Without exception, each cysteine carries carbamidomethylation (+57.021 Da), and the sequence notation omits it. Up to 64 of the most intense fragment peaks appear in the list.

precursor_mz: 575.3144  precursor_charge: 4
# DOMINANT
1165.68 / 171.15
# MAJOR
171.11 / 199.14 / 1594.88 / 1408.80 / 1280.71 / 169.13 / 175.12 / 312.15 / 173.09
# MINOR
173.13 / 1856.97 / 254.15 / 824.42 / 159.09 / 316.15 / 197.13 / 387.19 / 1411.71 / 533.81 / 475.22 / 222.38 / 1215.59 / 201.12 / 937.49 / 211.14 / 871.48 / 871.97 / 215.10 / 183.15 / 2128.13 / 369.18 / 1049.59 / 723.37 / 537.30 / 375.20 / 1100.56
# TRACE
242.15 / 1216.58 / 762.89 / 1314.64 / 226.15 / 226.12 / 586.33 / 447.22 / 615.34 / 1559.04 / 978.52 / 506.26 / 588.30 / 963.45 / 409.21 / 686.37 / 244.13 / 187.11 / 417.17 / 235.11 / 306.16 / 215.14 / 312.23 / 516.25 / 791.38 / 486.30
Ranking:
#1 AVATVDFWKDVPNIRSPINR (99%)
Mods: none; Molecular formula: C104H164N30O29; Error: +0.2 ppm; Backbone bonds with an ion: 12 of 19; Measured neutral mass: 2297.228 Da
Peaks accounted for:
y1	175.12
y5	586.33
y9^2	533.81
y10	1165.68
y11	1280.71
y12	1408.80
y13	1594.88
y14^2	871.48
y15	1856.97
y16^2	978.52
y17^3	686.37
y18	2128.13
b2	171.11
b3	242.15
y9-NH3	1049.59
VP-CO internal	169.13
AT internal	173.09
TV-CO internal	173.13
PI-CO internal	183.15
VD-CO internal	187.11
VP internal	197.13
TV internal	201.12
PI internal	211.14
VD internal	215.10
KD internal	244.13
DVP internal	312.15
TVD internal	316.15
ATVD internal	387.19
imm W	159.09

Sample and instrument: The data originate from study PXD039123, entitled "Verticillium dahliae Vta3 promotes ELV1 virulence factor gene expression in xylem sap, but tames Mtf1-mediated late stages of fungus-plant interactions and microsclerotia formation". The sample is from Verticillium dahliae JR2. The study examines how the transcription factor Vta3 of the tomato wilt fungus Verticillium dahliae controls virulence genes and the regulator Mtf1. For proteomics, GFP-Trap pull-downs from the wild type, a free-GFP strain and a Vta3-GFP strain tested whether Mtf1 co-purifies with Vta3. Conditions of this sample: strain: JR2; material: mycelium; medium: potato dextrose medium; time: 5 days growth; extract: GFP-Trap pull-down eluate. Proteolytic enzyme: trypsin. The measurements were made on Q Exactive HF. Fragment m/z values are singly charged equivalents where a charge could be assigned, and as recorded otherwise.